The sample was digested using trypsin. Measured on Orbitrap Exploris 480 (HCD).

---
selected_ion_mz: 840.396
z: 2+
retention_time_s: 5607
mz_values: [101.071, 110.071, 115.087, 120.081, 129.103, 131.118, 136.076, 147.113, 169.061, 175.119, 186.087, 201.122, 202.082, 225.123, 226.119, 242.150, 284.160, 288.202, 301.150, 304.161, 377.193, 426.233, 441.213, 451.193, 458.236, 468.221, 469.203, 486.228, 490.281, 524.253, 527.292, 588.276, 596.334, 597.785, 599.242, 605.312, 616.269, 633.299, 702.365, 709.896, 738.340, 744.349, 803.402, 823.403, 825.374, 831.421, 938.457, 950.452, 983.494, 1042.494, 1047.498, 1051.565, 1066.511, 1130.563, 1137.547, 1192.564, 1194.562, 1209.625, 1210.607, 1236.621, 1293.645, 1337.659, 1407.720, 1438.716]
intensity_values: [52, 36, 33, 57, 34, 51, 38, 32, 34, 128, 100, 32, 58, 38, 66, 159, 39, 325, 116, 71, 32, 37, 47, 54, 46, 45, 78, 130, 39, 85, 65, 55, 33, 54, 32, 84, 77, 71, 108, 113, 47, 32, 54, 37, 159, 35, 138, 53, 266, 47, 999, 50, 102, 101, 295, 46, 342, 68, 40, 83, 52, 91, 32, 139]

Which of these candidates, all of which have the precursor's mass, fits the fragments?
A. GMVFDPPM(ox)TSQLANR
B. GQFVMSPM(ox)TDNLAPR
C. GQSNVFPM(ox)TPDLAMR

Choose C, GQSNVFPM(ox)TPDLAMR. b and y ions that find a matching peak: 3 for A, 2 for B and 15 for C.

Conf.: near certain, 99%
Explained peaks: y1 at 175.12; y3 at 377.19; y4 at 490.28; y5 at 605.31; y6 at 702.37; y7 at 803.40; y8 at 950.45; y9 at 1047.50; y9²⁺ at 524.25; y10 at 1194.56; y10²⁺ at 597.79; y11 at 1293.65; b2 at 186.09; b5 at 486.23; b6 at 633.30; y5-NH3 at 588.28; y9-CH4SO at 983.49; y10-CH4SO at 1130.56; b2-NH3 at 169.06; b5-H2O at 468.22; b5-NH3 at 469.20; b6-NH3 at 616.27; a5 at 458.24; int(SN) at 202.08; int(SNV) at 301.15; Imm-Q at 101.07; Imm-F at 120.08
Probable co-eluting peptide: LQTTVAQLSTAFDER, charge 2, m/z 840.43; its peaks: b2 at 242.15; y2 at 304.16; y6 at 738.34; y7 at 825.37; y8 at 938.46; y9 at 1066.51; y10 at 1137.55; y11 at 1236.62; y13 at 1438.72